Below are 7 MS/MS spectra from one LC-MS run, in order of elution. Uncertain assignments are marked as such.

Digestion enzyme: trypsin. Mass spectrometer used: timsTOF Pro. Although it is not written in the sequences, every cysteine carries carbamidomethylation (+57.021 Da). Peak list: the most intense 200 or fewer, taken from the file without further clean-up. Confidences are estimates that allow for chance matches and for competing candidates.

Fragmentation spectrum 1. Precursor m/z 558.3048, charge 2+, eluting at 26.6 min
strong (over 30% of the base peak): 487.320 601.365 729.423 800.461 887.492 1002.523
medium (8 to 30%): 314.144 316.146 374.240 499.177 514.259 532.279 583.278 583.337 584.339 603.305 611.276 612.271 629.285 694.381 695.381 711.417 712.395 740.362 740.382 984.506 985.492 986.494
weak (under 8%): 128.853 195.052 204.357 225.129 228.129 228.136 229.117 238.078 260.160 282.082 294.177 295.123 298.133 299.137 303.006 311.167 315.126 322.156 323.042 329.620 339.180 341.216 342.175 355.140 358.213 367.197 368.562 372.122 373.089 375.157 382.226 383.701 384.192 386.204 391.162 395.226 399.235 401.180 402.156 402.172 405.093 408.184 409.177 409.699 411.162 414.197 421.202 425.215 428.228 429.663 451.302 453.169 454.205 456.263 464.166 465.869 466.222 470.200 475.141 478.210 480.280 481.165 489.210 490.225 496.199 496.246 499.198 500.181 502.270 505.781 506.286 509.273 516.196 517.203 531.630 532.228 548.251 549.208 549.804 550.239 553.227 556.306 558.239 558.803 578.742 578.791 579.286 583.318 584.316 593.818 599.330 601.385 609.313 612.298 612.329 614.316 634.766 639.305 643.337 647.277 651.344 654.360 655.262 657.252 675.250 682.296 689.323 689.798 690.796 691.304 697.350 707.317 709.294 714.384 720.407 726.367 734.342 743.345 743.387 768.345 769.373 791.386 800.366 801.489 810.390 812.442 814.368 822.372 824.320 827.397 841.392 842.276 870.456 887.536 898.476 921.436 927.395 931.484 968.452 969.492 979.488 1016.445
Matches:
- IDSAQNINIK (confident, 99%)
Calculated monoisotopic mass: 1114.5982 Da
Error: -2.9 ppm
Share of listed intensity explained: 42%
Marked peaks: 374.240 -> y3; 487.320 -> y4; 601.365 -> y5; 729.423 -> y6; 800.461 -> y7; 887.492 -> y8; 1002.523 -> y9; 229.117 -> b2; 316.146 -> b3; 629.285 -> b6; 969.492 -> b9; 712.395 -> y6-NH3; 870.456 -> y8-NH3; 984.506 -> y9-H2O; 985.492 -> y9-NH3; 298.133 -> b3-H2O; 611.276 -> b6-H2O; 612.271 -> b6-NH3; 228.136 -> int(NI); 314.144 -> int(AQN); 341.216 -> int(INI); 342.175 -> int(NIN); 986.494 -> y9-NH3 13C

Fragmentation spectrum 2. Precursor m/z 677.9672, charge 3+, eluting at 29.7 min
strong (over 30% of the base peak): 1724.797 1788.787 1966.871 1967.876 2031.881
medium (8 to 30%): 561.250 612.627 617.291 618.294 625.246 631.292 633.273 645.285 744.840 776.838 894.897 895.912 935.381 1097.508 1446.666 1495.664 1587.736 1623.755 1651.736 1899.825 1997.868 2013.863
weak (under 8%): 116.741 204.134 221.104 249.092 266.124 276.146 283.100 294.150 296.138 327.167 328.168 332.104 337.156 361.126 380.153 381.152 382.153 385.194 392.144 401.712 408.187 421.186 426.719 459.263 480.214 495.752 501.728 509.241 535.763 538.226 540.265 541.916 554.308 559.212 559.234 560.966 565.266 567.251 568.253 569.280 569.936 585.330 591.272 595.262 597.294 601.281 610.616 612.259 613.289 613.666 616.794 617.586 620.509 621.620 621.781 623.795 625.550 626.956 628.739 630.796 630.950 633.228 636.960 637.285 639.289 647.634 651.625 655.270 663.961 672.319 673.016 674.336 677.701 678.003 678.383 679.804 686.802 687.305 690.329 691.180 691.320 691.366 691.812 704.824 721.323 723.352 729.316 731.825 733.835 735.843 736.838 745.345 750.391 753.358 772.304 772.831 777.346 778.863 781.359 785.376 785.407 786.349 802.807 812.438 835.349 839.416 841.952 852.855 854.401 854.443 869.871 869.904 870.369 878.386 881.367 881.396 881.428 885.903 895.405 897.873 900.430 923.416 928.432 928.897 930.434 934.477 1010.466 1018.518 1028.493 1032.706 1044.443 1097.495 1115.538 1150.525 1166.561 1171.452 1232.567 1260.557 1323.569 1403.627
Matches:
- DQHVSRPNYYFSEDM(+15.99)K (confident, 99%)
Calculated monoisotopic mass: 2030.8792 Da
Error: +0.3 ppm
Share of listed intensity explained: 38%
Protein match: Complement factor H like 4 isoform X1 (cfhl4, A0A9R0ANA8)
Marked peaks: 294.150 -> y2; 538.226 -> y4; 625.246 -> y5; 772.304 -> y6; 935.381 -> y7; 655.270 -> y10++; 776.838 -> y12++; 1651.736 -> y13; 1788.787 -> y14; 894.897 -> y14++; 381.152 -> b3; 480.214 -> b4; 567.251 -> b5; 723.352 -> b6; 1097.508 -> b9; 1260.557 -> b10; 630.796 -> b10++; 869.871 -> b14++; 392.144 -> y3-NH3; 561.250 -> y5-CH4SO; 744.840 -> y12-CH4SO++; 1587.736 -> y13-CH4SO; 1724.797 -> y14-CH4SO; 885.903 -> y14-H2O++; 1899.825 -> y15-NH3; 621.781 -> b10-H2O++; 2031.881 -> parent; 745.345 -> y12-CH4SO++ 13C; 777.346 -> y12++ 13C; 870.369 -> b14++ 13C; 895.405 -> y14++ 13C

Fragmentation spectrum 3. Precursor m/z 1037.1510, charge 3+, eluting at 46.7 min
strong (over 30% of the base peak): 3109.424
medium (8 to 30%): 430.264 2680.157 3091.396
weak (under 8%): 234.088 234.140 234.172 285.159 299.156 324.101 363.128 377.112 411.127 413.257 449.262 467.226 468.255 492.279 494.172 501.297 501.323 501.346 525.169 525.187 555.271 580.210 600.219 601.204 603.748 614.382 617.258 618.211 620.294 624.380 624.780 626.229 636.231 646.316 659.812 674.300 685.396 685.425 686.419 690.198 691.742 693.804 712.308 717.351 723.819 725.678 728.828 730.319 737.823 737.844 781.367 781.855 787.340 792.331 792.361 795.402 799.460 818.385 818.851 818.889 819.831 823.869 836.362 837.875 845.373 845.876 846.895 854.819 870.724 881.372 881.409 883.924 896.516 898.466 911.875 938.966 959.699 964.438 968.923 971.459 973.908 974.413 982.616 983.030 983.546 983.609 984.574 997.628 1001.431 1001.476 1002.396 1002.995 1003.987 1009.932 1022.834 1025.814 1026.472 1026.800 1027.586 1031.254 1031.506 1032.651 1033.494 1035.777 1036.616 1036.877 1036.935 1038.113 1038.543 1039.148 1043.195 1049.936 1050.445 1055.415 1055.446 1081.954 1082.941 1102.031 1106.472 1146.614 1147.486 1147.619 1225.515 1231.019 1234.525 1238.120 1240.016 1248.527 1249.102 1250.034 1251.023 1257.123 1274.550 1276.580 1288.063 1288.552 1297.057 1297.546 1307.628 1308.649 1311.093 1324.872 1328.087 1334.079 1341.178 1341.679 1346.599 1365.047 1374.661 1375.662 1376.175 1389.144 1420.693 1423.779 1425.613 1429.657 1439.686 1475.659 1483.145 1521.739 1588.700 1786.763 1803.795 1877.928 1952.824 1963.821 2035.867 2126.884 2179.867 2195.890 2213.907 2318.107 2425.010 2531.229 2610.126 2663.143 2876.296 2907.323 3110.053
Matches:
- TTCSEGRPSEQLQNTNCYSPNALAPVSK (probable, 90%)
Calculated monoisotopic mass: 3108.4241 Da
Error: +2.3 ppm
Share of listed intensity explained: 75%
Marked peaks: 234.140 -> y2; 430.264 -> y4; 501.297 -> y5; 614.382 -> y6; 685.425 -> y7; 799.460 -> y8; 896.516 -> y9; 983.546 -> y10; 492.279 -> y10++; 1146.614 -> y11; 1420.693 -> y13; 1521.739 -> y14; 818.385 -> y15++; 938.966 -> y17++; 1002.995 -> y18++; 2318.107 -> y21; 2531.229 -> y23; 2907.323 -> y26; 363.128 -> b3; 636.231 -> b6; 792.331 -> b7; 617.258 -> b11++; 1346.599 -> b12; 737.823 -> b13++; 1588.700 -> b14; 845.373 -> b15++; 1803.795 -> b16; 1963.821 -> b17; 2126.884 -> b18; 2213.907 -> b19; 2425.010 -> b21; 1248.527 -> b22++; 2680.157 -> b24; 2876.296 -> b26; 1102.031 -> y20-H2O++; 1257.123 -> y23-H2O++; 618.211 -> b6-H2O; 728.828 -> b13-H2O++; 836.362 -> b15-H2O++; 1786.763 -> b16-NH3; 973.908 -> b17-NH3++; 1055.446 -> b18-NH3++; 2195.890 -> b19-H2O; 1147.486 -> b20-NH3++; 1240.016 -> b22-NH3++; 2663.143 -> b24-NH3; 1429.657 -> b26-H2O++; 3109.424 -> parent; 377.112 -> int(CSE); 845.876 -> b15++ 13C; 974.413 -> b17-NH3++ 13C

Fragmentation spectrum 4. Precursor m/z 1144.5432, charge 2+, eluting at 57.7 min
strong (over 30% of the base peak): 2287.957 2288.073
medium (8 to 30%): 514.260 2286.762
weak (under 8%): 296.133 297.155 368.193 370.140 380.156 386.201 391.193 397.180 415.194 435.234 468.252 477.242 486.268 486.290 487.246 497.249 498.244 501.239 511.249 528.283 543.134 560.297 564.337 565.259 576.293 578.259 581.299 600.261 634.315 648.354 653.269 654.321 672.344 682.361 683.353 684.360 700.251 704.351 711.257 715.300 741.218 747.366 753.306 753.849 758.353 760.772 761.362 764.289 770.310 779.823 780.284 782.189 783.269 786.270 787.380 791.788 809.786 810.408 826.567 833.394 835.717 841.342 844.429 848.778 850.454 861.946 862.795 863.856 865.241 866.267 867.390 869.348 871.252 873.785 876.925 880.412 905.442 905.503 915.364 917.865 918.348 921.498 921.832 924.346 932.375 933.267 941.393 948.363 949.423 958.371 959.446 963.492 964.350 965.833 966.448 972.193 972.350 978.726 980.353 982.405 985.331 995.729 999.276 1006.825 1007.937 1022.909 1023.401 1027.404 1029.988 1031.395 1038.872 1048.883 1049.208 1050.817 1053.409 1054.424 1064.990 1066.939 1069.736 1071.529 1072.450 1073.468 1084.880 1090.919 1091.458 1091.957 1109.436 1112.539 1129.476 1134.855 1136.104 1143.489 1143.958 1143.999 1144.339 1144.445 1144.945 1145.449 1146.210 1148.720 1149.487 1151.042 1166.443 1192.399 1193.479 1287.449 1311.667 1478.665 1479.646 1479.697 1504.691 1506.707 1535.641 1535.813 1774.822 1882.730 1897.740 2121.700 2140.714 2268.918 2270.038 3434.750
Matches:
- TQQGVPAQPSNFEAEAELDTR (possible, 60%)
Marked peaks: 391.193 -> y3; 704.351 -> y6; 833.394 -> y7; 1478.665 -> y13; 1774.822 -> y16; 1029.988 -> y19++; 415.194 -> b4; 514.260 -> b5; 810.408 -> b8; 486.268 -> y4-H2O; 487.246 -> y4-NH3; 397.180 -> b4-H2O; 2288.073 -> parent

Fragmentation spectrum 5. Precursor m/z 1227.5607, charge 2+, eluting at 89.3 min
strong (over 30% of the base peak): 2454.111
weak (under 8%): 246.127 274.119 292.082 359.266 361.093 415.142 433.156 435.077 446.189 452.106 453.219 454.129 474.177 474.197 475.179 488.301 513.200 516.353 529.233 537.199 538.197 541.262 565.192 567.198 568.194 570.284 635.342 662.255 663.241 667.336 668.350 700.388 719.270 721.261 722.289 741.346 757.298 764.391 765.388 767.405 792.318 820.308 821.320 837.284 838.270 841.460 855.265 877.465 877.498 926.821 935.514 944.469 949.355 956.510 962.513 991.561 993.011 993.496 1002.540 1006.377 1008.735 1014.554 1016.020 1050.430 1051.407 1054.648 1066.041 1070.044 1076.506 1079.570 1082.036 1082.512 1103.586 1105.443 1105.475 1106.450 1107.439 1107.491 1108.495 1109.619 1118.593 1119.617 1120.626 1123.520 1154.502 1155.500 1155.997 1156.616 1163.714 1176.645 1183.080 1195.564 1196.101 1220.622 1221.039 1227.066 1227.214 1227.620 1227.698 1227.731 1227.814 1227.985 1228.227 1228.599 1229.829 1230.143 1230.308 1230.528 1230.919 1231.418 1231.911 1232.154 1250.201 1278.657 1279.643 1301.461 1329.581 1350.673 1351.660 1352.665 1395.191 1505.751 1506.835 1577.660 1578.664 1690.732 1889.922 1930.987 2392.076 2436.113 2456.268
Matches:
- CMCLPGTEGVACQIIEM(+15.99)ELVK (probable, 90%)
Calculated monoisotopic mass: 2453.1133 Da
Error: -2.6 ppm
Share of listed intensity explained: 65%
Marked peaks: 359.266 -> y3; 488.301 -> y4; 635.342 -> y5; 764.391 -> y6; 877.465 -> y7; 1118.593 -> y9; 1278.657 -> y10; 1505.751 -> y13; 1889.922 -> y17; 1082.036 -> y19++; 292.082 -> b2; 452.106 -> b3; 565.192 -> b4; 662.255 -> b5; 719.270 -> b6; 820.308 -> b7; 949.355 -> b8; 1006.377 -> b9; 1105.443 -> b10; 1577.660 -> b14; 1690.732 -> b15; 700.388 -> y6-CH4SO; 993.011 -> y18-H2O++; 993.496 -> y18-NH3++; 537.199 -> a4; 792.318 -> a7; 1195.564 -> parent-CH4SO++; 2454.111 -> parent; 765.388 -> y6 13C; 1578.664 -> b14 13C

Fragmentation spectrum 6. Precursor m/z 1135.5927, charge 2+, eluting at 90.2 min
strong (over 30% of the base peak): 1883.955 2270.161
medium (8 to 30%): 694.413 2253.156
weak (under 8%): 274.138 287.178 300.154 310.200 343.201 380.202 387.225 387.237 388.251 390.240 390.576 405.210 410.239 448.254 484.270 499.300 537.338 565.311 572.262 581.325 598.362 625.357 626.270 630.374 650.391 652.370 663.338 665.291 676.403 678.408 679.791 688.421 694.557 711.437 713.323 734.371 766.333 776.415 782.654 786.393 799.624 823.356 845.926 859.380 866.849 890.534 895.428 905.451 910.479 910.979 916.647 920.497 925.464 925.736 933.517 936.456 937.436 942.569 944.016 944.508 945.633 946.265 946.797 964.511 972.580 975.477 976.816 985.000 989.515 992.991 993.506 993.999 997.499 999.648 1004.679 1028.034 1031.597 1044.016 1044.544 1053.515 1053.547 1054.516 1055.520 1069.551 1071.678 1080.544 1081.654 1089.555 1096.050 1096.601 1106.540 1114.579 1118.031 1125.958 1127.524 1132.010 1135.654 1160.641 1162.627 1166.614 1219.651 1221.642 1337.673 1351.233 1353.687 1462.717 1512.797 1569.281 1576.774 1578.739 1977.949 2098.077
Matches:
- ATITPPLPEEIETM(+15.99)TLEQLK (probable, 90%)
Calculated monoisotopic mass: 2269.1763 Da
Error: -2.4 ppm
Share of listed intensity explained: 61%
Marked peaks: 388.251 -> y3; 630.374 -> y5; 1221.642 -> y10; 1576.774 -> y13; 1883.955 -> y16; 992.991 -> y17++; 2098.077 -> y18; 387.225 -> b4; 484.270 -> b5; 581.325 -> b6; 694.413 -> b7; 920.497 -> b9; 1162.627 -> b11; 1044.544 -> y9-CH4SO; 1462.717 -> y12-NH3; 676.403 -> b7-H2O; 2270.161 -> parent

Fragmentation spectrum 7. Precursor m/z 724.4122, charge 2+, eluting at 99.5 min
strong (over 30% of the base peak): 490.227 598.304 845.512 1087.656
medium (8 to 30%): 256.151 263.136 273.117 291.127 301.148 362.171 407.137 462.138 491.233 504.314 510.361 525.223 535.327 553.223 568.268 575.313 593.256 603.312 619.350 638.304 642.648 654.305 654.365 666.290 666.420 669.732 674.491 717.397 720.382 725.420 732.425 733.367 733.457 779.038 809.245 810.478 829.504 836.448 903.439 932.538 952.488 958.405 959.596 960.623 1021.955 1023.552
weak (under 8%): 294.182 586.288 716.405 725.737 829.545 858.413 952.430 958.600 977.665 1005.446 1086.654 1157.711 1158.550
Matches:
- NVFELITKQSLR (probable, 90%)
Calculated monoisotopic mass: 1446.8195 Da
Error: -6.6 ppm
Share of listed intensity explained: 30%
Marked peaks: 732.425 -> y6; 845.512 -> y7; 958.600 -> y8; 1087.656 -> y9; 490.227 -> b4; 603.312 -> b5; 716.405 -> b6; 535.327 -> y9-H2O++; 586.288 -> b5-NH3; 575.313 -> a5; 491.233 -> b4 13C